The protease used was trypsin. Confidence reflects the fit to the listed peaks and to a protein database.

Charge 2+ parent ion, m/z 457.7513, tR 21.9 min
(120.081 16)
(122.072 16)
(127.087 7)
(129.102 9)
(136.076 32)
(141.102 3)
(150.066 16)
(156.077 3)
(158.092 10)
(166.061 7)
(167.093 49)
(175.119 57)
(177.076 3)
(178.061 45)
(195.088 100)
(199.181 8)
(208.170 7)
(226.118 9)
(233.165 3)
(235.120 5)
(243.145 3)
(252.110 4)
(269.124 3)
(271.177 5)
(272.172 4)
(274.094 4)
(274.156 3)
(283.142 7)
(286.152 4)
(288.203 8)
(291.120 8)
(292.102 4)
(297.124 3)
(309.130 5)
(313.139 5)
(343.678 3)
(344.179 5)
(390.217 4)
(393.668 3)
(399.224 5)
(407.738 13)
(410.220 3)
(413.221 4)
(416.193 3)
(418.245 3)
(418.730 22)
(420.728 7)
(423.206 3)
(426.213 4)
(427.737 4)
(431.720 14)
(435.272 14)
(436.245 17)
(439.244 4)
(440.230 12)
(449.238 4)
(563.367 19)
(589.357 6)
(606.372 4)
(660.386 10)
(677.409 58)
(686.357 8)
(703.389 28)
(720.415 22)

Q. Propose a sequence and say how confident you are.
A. GHNK(+43.01)FIR
Conf.: 90%

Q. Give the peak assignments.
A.
Imm-F: 120.081
y1-NH3: 158.092
a2: 167.093
y1: 175.119
b2-H2O: 177.076
b2: 195.088
internal HN: 252.110
y2-NH3: 271.177
internal NK(+43.01): 286.152
y2: 288.203
b3-H2O: 291.120
b3-NH3: 292.102
b3: 309.130
y3-NH3: 418.245
y6-NH3(2+): 420.728
y3: 435.272
parent-NH3(2+): 449.238
y4: 606.372
y5-NH3: 703.389
y5: 720.415

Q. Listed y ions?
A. y1, y2, y3, y4 and y5.

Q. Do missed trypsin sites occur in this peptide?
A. Count: 0.